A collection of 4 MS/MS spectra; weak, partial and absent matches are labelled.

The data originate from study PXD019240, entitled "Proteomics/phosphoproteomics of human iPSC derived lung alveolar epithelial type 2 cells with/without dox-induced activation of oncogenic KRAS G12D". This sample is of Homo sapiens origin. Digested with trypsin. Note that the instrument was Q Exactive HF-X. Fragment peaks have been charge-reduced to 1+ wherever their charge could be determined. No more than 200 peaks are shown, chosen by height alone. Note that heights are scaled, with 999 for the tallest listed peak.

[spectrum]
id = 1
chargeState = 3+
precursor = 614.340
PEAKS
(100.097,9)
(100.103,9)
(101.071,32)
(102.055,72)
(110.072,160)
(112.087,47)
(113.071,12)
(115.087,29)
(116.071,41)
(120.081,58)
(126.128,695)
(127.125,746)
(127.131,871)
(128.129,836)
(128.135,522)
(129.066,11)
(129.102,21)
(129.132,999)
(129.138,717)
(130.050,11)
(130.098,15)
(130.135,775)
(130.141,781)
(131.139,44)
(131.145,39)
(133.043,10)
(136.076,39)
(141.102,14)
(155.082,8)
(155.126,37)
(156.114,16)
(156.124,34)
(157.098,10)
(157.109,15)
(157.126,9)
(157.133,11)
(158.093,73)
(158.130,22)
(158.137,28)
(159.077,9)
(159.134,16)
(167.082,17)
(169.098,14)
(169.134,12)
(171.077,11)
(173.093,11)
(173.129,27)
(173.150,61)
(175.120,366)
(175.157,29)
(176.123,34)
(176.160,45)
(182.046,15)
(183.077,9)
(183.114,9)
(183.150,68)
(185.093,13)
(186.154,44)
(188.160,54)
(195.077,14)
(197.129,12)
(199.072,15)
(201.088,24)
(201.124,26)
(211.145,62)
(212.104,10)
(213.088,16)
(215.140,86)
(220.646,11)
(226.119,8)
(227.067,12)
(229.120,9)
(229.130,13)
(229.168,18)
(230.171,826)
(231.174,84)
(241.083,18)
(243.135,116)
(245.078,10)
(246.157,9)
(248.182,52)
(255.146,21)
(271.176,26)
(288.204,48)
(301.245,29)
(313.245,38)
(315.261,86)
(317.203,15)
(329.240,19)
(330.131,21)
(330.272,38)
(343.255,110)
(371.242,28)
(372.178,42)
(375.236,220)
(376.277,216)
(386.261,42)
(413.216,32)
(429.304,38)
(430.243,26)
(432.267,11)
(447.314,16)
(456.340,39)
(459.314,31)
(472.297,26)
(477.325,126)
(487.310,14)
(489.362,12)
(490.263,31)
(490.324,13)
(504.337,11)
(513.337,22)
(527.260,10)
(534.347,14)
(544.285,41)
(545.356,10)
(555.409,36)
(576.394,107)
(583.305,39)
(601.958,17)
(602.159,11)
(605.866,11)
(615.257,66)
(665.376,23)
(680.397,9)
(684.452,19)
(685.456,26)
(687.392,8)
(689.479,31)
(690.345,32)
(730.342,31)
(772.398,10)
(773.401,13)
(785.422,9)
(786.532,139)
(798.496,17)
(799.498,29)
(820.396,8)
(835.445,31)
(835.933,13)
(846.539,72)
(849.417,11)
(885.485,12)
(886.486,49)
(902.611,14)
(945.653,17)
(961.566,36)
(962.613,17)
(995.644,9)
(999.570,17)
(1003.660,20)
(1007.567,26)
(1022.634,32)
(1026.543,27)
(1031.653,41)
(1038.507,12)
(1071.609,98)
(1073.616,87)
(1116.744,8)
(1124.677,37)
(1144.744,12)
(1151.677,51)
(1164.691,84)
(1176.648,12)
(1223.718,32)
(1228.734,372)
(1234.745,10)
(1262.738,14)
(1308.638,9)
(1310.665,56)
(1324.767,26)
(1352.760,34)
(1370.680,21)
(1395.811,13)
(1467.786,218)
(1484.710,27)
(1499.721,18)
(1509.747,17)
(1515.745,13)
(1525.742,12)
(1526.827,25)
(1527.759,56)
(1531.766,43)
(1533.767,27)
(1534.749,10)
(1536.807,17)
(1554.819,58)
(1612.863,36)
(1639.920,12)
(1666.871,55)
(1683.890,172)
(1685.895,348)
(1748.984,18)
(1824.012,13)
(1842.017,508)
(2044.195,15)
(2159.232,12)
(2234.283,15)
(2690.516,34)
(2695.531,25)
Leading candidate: no confident match

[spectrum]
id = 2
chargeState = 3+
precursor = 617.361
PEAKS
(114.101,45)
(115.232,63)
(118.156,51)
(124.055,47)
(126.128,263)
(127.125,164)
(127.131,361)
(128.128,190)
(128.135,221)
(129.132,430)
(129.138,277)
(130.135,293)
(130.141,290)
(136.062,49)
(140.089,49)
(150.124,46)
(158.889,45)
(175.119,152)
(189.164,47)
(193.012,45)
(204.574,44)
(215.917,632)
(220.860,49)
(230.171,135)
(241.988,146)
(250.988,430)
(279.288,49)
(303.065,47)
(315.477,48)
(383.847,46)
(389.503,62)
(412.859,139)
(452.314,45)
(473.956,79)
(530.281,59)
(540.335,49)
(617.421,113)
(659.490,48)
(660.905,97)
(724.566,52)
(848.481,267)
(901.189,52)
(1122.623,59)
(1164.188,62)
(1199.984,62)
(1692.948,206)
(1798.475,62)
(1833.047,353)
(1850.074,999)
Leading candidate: (+229.16)-QGDK(+229.16)SK(+229.16)ENTR
How sure: 0.55
Not ruled out: another sequence or form (confidence 0.45)
Assignments: {"126.128": "reporter ion", "127.125": "reporter ion", "127.131": "reporter ion", "128.128": "reporter ion", "128.135": "reporter ion", "129.132": "reporter ion", "129.138": "reporter ion", "130.135": "reporter ion", "130.141": "reporter ion", "175.119": "y1+", "230.171": "intact tag", "530.281": "b3+", "660.905": "y7++", "1850.074": "precursor+"}

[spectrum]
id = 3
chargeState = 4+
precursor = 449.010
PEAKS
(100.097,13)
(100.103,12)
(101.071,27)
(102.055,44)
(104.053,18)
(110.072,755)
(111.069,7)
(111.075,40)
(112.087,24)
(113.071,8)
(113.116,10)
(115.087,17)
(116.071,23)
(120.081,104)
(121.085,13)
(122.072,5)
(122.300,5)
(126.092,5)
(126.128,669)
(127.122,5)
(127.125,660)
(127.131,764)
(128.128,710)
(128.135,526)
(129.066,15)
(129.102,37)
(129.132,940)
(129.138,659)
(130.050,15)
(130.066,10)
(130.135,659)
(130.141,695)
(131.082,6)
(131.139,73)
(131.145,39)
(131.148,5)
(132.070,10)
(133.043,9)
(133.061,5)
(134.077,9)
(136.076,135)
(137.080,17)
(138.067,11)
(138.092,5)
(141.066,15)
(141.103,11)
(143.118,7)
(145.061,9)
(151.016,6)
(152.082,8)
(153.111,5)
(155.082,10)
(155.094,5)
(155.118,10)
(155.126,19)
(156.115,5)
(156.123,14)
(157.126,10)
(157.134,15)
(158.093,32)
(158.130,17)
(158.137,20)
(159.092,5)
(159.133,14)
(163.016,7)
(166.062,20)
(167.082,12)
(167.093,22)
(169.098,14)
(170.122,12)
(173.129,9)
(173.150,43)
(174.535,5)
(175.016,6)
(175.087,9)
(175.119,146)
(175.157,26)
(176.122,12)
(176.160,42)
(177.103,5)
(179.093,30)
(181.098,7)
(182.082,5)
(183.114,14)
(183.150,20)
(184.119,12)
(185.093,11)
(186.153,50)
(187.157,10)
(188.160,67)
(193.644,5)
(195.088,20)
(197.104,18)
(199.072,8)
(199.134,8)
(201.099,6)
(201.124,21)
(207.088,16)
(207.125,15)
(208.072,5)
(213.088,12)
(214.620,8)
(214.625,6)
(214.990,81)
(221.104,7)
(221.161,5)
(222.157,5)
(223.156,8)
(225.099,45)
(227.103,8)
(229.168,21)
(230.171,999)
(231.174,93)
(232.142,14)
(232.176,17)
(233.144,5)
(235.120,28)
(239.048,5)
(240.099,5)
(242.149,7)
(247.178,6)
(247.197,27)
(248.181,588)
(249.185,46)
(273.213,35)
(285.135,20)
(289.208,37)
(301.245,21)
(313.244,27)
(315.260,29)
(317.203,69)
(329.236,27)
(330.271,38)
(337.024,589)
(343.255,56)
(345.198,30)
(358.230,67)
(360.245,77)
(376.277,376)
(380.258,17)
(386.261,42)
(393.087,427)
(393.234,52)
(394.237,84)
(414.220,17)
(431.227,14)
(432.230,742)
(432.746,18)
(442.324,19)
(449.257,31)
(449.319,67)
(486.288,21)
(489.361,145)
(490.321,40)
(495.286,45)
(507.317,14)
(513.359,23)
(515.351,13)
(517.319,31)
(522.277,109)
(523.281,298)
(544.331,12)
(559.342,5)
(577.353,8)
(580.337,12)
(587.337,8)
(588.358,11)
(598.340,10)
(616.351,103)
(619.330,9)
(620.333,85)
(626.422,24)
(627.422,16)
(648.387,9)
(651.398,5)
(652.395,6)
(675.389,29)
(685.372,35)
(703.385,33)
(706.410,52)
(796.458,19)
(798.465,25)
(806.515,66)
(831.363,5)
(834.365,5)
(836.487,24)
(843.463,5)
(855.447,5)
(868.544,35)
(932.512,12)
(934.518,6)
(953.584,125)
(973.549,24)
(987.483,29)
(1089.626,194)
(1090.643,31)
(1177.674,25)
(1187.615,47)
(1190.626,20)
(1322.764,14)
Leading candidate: not identified

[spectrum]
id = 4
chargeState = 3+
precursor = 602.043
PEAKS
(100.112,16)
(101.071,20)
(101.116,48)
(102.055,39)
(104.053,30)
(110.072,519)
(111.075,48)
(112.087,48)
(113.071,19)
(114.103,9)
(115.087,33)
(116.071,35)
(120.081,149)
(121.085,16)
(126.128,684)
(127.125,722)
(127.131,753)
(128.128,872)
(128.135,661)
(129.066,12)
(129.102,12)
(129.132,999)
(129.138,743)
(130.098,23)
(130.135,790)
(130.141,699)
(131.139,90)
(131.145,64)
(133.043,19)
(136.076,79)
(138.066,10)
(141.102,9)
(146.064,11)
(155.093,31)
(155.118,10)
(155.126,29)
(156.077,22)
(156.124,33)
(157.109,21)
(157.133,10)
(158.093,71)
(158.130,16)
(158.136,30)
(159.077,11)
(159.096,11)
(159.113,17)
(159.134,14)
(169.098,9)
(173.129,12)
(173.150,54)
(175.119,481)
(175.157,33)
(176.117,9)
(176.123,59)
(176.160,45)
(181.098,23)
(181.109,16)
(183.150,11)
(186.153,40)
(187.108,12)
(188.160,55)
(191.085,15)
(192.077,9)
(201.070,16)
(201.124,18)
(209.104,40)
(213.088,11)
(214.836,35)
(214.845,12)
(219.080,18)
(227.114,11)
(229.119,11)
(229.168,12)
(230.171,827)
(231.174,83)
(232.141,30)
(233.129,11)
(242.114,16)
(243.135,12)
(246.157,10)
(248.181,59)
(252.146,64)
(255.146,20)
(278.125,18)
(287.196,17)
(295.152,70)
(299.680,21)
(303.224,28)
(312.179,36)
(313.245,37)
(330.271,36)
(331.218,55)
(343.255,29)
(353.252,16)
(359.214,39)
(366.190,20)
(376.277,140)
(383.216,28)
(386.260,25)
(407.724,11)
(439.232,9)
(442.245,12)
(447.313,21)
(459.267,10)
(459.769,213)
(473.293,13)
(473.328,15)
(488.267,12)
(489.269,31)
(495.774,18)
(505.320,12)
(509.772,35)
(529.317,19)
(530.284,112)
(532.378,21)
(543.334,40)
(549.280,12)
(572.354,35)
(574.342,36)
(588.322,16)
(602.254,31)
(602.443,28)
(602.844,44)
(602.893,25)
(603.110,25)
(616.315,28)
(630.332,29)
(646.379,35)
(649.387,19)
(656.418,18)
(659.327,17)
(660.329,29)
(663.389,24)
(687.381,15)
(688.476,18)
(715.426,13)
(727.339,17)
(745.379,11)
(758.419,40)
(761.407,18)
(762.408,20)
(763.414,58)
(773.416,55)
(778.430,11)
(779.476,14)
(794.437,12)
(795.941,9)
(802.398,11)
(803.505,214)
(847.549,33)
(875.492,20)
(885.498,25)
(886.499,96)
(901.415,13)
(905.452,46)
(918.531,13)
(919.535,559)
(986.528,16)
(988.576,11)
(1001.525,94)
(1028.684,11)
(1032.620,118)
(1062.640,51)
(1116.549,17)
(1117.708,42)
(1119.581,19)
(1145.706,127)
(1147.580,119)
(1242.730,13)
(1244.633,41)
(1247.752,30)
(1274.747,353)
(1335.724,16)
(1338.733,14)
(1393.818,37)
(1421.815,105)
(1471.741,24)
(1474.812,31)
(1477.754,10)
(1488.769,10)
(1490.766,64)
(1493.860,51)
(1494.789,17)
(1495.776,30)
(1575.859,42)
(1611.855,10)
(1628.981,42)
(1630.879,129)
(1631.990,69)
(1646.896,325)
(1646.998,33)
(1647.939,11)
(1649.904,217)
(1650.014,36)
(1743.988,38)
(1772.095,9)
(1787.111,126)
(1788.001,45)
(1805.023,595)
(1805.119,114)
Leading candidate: unassigned